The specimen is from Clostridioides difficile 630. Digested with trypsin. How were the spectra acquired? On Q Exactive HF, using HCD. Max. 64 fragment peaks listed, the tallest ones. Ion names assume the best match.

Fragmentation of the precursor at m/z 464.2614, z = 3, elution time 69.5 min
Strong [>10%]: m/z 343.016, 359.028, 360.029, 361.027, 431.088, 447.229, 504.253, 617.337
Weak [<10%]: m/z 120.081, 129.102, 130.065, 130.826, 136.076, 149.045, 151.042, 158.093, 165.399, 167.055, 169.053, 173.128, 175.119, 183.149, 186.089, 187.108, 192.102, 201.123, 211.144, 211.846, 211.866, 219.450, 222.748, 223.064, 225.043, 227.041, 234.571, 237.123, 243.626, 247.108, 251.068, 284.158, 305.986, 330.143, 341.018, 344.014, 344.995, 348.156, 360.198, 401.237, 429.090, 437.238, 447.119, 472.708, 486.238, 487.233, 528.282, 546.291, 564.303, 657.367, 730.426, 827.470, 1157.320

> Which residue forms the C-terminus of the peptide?
R, that is, arginine.

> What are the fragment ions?
504.253	y5
617.337	y6
447.229	y4
136.076	imm(Y)
546.291	b5-18
175.119	y1
564.303	b5
827.470	y8
348.156	b3-18
360.198	y3
730.426	y7
330.143	internal GSGQ
237.123	a2
401.237	internal TTVV
486.238	y5-18
487.233	y5-17
158.093	y1-17
243.626	y5-18^2
247.108	b2-18

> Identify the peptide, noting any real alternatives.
{"YTTVVPILGSGQR": "99%"}

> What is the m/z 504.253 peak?
What appears at m/z 504.253 is y5, namely the last 5 residues (GSGQR), charge 1+.

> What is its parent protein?
Global transcriptional regulator CodY (codY, Q18BE1), residues 111 to 123.

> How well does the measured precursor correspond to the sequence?
The mass error is +0.5 ppm, as the calculated m/z is 464.2611.